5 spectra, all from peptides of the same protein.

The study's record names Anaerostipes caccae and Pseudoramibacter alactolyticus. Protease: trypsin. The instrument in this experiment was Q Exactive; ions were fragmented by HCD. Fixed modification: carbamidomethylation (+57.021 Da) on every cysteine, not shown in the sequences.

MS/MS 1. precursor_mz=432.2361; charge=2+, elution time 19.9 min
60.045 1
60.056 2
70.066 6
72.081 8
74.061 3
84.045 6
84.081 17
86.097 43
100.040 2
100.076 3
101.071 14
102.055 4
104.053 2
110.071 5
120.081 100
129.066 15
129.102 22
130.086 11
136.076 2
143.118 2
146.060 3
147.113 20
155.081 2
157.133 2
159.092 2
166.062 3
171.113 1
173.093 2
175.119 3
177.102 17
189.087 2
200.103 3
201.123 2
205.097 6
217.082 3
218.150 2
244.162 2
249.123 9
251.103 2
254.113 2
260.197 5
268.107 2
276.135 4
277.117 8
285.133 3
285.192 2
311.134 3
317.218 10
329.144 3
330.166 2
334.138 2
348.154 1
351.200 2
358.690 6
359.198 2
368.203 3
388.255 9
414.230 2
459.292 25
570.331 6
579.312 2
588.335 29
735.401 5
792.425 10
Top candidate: AGFEAAGLK - very strong
Matched peaks:
60.045 1 ?
60.056 2 ?
70.066 6 ?
72.081 8 ?
74.061 3 ?
84.045 6 imm(E-H2O)
84.081 17 imm(K-NH3)
86.097 43 imm(L/I)
100.040 2 ?
100.076 3 ?
101.071 14 a2
102.055 4 imm(E)
104.053 2 ?
110.071 5 ?
120.081 100 imm(F)
129.066 15 b2
129.102 22 y1-H2O
130.086 11 y1-NH3
136.076 2 ?
143.118 2 int GL-CO
146.060 3 ?
147.113 20 y1
155.081 2 ?
157.133 2 ?
159.092 2 ?
166.062 3 ?
171.113 1 int GL
173.093 2 ?
175.119 3 ?
177.102 17 int GF-CO
189.087 2 ?
200.103 3 int AAG
201.123 2 ?
205.097 6 int GF
217.082 3 ?
218.150 2 ?
244.162 2 ?
249.123 9 int FE-CO
251.103 2 ?
254.113 2 ?
260.197 5 y2
268.107 2 ?
276.135 4 b3
277.117 8 int FE
285.133 3 ?
285.192 2 ?
311.134 3 ?
317.218 10 y3
329.144 3 int EAAG
330.166 2 ?
334.138 2 int GFE
348.154 1 int FEA
351.200 2 ?
358.690 6 ?
359.198 2 y7-H2O²⁺
368.203 3 y7²⁺
388.255 9 y4
414.230 2 ?
459.292 25 y5
570.331 6 ?
579.312 2 ?
588.335 29 y6
735.401 5 y7
792.425 10 y8

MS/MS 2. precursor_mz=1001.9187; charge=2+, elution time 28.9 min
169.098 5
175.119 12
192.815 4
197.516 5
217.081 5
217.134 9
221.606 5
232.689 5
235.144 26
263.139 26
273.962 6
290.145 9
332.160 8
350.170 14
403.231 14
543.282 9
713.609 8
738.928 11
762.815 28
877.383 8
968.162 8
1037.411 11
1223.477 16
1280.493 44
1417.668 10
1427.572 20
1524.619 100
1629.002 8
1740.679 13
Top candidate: YVSEPFGGECCNAEIDR - very strong
Matched peaks:
169.098 5 ?
175.119 12 y1
192.815 4 ?
197.516 5 ?
217.081 5 int SE
217.134 9 ?
221.606 5 ?
232.689 5 ?
235.144 26 a2
263.139 26 b2
273.962 6 ?
290.145 9 y2
332.160 8 b3-H2O
350.170 14 b3
403.231 14 y3
543.282 9 ?
713.609 8 ?
738.928 11 ?
762.815 28 y13²⁺
877.383 8 y7
968.162 8 ?
1037.411 11 y8
1223.477 16 y10
1280.493 44 y11
1417.668 10 ?
1427.572 20 y12
1524.619 100 y13
1629.002 8 ?
1740.679 13 y15

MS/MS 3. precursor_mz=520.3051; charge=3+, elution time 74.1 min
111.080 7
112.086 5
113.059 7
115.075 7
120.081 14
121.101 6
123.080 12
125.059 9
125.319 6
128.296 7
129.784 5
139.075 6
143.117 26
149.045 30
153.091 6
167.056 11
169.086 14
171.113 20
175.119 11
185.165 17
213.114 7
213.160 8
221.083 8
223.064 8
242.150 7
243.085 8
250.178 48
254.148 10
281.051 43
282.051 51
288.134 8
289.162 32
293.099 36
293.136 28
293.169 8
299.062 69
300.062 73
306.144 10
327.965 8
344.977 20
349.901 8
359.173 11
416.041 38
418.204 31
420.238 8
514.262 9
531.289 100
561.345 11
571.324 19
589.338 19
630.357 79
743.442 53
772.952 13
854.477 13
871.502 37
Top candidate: VAFGTLVQLVLENR - very strong
Matched peaks:
111.080 7 ?
112.086 5 imm(R-NH3)
113.059 7 ?
115.075 7 ?
120.081 14 imm(F)
121.101 6 ?
123.080 12 ?
125.059 9 ?
125.319 6 ?
128.296 7 ?
129.784 5 ?
139.075 6 ?
143.117 26 a2
149.045 30 ?
153.091 6 ?
167.056 11 ?
169.086 14 ?
171.113 20 b2
175.119 11 y1
185.165 17 ?
213.114 7 ?
213.160 8 ?
221.083 8 ?
223.064 8 ?
242.150 7 ?
243.085 8 ?
250.178 48 ?
254.148 10 ?
281.051 43 ?
282.051 51 ?
288.134 8 int FGT-H2O
289.162 32 y2
293.099 36 ?
293.136 28 ?
293.169 8 ?
299.062 69 ?
300.062 73 ?
306.144 10 int FGT
327.965 8 ?
344.977 20 ?
349.901 8 ?
359.173 11 ?
416.041 38 ?
418.204 31 y3
420.238 8 ?
514.262 9 y4-NH3
531.289 100 y4
561.345 11 ?
571.324 19 b6-H2O
589.338 19 b6
630.357 79 y5
743.442 53 y6
772.952 13 ?
854.477 13 y7-NH3
871.502 37 y7

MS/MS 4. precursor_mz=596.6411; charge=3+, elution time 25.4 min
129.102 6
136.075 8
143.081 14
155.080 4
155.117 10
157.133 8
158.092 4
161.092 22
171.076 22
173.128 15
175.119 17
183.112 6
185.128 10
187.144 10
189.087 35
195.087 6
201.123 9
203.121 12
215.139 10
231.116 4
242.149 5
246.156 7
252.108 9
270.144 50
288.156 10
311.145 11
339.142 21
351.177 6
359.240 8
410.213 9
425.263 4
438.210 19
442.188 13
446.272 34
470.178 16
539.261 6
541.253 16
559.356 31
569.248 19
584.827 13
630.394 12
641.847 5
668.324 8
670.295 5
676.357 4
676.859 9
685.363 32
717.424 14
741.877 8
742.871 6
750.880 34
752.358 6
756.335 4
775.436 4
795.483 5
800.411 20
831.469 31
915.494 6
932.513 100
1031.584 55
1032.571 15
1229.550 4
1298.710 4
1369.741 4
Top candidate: STVMSGGHVTNSAISLAR - very strong
Matched peaks:
129.102 6 ?
136.075 8 ?
143.081 14 ?
155.080 4 ?
155.117 10 ?
157.133 8 int AI-CO
158.092 4 y1-NH3
161.092 22 a2
171.076 22 b2-H2O
173.128 15 int TV-CO
175.119 17 y1
183.112 6 int TV-H2O
185.128 10 int AI
187.144 10 ?
189.087 35 b2
195.087 6 int GH
201.123 9 int TV
203.121 12 int VM-CO
215.139 10 ?
231.116 4 int VM
242.149 5 ?
246.156 7 y2
252.108 9 int GGH
270.144 50 b3-H2O
288.156 10 b3
311.145 11 ?
339.142 21 int SGGH
351.177 6 int GGHV
359.240 8 y3
410.213 9 ?
425.263 4 ?
438.210 19 ?
442.188 13 ?
446.272 34 y4
470.178 16 ?
539.261 6 ?
541.253 16 ?
559.356 31 y5
569.248 19 ?
584.827 13 y11²⁺
630.394 12 y6
641.847 5 y13²⁺
668.324 8 ?
670.295 5 ?
676.357 4 y14-H2O²⁺
676.859 9 ?
685.363 32 y14²⁺
717.424 14 y7
741.877 8 y15-H2O²⁺
742.871 6 ?
750.880 34 y15²⁺
752.358 6 ?
756.335 4 ?
775.436 4 ?
795.483 5 ?
800.411 20 y16²⁺
831.469 31 y8
915.494 6 y9-NH3
932.513 100 y9
1031.584 55 y10
1032.571 15 ?
1229.550 4 b13
1298.710 4 ?
1369.741 4 ?

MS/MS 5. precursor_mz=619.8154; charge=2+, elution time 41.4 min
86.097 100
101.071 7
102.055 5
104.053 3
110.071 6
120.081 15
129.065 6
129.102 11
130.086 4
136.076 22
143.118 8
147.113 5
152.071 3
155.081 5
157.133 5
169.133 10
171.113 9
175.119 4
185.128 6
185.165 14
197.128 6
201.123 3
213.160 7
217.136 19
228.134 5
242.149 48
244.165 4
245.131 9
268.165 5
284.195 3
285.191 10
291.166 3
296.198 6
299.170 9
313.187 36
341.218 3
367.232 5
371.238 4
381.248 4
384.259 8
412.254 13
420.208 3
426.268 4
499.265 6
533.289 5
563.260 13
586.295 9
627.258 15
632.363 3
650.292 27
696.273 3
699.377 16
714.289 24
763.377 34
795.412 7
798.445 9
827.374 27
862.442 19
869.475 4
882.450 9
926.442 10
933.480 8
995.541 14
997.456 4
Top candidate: GALAVLSGTM(ox)M(ox)R - very strong
Matched peaks:
86.097 100 imm(L/I)
101.071 7 a2
102.055 5 ?
104.053 3 imm(M)
110.071 6 ?
120.081 15 ?
129.065 6 b2
129.102 11 ?
130.086 4 ?
136.076 22 ?
143.118 8 int AV-CO
147.113 5 ?
152.071 3 ?
155.081 5 ?
157.133 5 int AL-CO
169.133 10 ?
171.113 9 int AV
175.119 4 y1
185.128 6 int AL
185.165 14 int VL-CO
197.128 6 ?
201.123 3 int LS
213.160 7 int VL
217.136 19 ?
228.134 5 ?
242.149 48 b3
244.165 4 ?
245.131 9 ?
268.165 5 ?
284.195 3 int LAV
285.191 10 a4
291.166 3 ?
296.198 6 ?
299.170 9 ?
313.187 36 b4
341.218 3 ?
367.232 5 ?
371.238 4 ?
381.248 4 ?
384.259 8 a5
412.254 13 b5
420.208 3 ?
426.268 4 ?
499.265 6 ?
533.289 5 ?
563.260 13 y5-CH4SO
586.295 9 ?
627.258 15 y5
632.363 3 ?
650.292 27 y6-CH4SO
696.273 3 y6-H2O
699.377 16 ?
714.289 24 y6
763.377 34 y7-CH4SO
795.412 7 ?
798.445 9 ?
827.374 27 y7
862.442 19 y8-CH4SO
869.475 4 ?
882.450 9 ?
926.442 10 y8
933.480 8 y9-CH4SO
995.541 14 ?
997.456 4 ?

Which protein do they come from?
Glycerol dehydrogenase (HMP0721_1095, E6MGG2, Pseudoramibacter alactolyticus).

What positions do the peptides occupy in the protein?
GALAVLSGTMMR (31-42), AGFEAAGLK (50-58), YVSEPFGGECCNAEIDR (59-75), STVMSGGHVTNSAISLAR (187-204), VAFGTLVQLVLENR (275-288).

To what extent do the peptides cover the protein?
covered=70; length=366 residues; coverage=19%